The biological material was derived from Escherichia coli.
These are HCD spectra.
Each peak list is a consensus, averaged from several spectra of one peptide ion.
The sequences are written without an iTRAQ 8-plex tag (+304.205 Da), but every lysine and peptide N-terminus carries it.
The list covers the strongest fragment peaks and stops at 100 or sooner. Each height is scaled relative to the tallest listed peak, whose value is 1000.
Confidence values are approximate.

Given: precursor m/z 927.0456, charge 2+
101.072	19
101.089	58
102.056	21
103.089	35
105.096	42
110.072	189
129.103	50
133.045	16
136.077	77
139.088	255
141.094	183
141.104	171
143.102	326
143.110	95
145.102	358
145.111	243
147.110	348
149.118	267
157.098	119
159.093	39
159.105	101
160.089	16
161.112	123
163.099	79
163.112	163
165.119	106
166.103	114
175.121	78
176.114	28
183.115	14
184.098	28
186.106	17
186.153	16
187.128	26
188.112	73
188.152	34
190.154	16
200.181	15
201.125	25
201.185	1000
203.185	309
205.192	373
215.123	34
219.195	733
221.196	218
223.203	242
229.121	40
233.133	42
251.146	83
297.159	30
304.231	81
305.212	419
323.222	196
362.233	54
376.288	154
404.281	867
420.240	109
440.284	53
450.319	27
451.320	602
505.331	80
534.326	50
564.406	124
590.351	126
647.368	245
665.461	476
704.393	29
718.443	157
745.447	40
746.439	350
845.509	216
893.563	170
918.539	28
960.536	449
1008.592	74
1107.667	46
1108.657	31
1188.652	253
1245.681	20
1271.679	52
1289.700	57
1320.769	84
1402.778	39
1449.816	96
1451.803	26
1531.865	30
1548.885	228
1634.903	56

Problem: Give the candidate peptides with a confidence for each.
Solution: VEGGVVDLN[Deamidated]TLK
Probability: 0.99

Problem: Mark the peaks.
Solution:
102.056 → E immonium
305.212 → cleaved tag
376.288 → a1
404.281 → b1
451.320 → y1
505.331 → a2
564.406 → y2
590.351 → b3
647.368 → b4
665.461 → y3
718.443 → a5
746.439 → b5
845.509 → b6
893.563 → y5
918.539 → p-NH3++
960.536 → b7
1008.592 → y6
1107.667 → y7
1108.657 → y7 iso1
1188.652 → b9
1271.679 → b10-H2O
1289.700 → b10
1320.769 → y10
1402.778 → b11
1449.816 → y11